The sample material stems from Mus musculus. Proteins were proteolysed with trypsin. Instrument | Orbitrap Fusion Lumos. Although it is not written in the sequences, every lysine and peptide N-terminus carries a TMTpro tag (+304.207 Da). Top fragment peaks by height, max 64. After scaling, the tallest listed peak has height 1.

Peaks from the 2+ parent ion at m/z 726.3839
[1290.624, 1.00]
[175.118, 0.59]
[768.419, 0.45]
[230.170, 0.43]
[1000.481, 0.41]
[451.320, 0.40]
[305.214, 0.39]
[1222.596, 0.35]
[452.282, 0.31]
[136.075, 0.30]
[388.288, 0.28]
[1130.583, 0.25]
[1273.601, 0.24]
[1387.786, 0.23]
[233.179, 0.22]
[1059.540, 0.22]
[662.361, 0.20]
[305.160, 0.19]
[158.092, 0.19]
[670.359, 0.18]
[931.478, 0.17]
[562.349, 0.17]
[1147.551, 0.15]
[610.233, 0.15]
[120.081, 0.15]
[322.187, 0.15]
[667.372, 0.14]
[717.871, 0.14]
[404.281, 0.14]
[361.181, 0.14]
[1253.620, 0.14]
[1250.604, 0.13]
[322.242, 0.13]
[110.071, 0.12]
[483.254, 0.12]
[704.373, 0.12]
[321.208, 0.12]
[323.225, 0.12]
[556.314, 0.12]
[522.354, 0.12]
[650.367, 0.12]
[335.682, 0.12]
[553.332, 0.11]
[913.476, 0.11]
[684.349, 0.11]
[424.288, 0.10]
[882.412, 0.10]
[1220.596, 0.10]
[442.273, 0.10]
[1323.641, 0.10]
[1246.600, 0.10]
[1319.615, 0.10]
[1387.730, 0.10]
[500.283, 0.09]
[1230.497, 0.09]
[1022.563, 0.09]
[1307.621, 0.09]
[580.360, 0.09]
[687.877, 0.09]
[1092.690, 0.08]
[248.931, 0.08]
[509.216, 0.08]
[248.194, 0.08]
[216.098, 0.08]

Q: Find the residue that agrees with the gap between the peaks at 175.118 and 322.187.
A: The gap is 147.069, which matches phenylalanine (F), residue mass 147.068.

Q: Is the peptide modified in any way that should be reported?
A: No, none to report.

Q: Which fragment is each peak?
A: [(175.118, "y1"), (322.187, "y2"), (684.349, "y5"), (1000.481, "y8"), (452.282, "b1"), (553.332, "b2"), (667.372, "b3"), (768.419, "b4"), (931.478, "b5"), (1059.540, "b6"), (1130.583, "b7"), (158.092, "y1-17"), (305.160, "y2-17"), (882.412, "y7-17"), (913.476, "b5-18"), (424.288, "a1"), (717.871, "precursor-17^2"), (120.081, "F immonium"), (136.075, "Y immonium"), (305.214, "tag ion")]

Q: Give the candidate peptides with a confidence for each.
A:
* FTNTYQAFR | 0.99

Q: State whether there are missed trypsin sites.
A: Zero missed sites.

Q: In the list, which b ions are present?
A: b1, b2, b3, b4, b5, b6 and b7.